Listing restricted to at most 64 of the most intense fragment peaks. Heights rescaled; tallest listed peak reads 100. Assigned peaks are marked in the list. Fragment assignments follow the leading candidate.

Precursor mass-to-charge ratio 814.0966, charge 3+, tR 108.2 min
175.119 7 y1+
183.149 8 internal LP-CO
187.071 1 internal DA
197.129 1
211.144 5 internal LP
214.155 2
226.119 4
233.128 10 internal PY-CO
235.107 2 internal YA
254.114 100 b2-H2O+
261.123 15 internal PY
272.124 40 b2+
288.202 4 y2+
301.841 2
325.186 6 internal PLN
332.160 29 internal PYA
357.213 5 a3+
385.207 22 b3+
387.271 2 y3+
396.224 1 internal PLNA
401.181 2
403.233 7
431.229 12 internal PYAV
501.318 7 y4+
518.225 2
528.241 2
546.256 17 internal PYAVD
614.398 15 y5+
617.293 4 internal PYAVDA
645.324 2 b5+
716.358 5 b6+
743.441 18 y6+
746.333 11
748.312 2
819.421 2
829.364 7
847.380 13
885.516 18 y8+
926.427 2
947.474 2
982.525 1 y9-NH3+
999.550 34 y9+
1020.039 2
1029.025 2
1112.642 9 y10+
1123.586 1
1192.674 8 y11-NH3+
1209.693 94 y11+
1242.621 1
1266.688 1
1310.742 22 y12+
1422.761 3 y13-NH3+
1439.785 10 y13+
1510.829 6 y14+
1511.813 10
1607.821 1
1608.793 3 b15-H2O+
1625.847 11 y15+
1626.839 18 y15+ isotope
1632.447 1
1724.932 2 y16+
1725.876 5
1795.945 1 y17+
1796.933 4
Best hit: (ac)-TQLPYAVDAETPLNAAELNVLR
How sure: 99%
Elemental formula: C108H174N28O36
Matched intensity: 87%
From protein: Mitochondrial fission 1 protein (SMACR_01677, A0A8S8ZYL6)
Organism: Sordaria macrospora
Observed mass: 2439.268 Da
Residues the ladder does not order: T1-Q2, P4-Y5

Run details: Derived from Sordaria macrospora. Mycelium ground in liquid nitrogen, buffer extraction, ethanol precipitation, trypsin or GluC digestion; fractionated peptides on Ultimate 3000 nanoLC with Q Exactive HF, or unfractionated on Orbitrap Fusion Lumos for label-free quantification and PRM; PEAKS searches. Digestion protease: trypsin.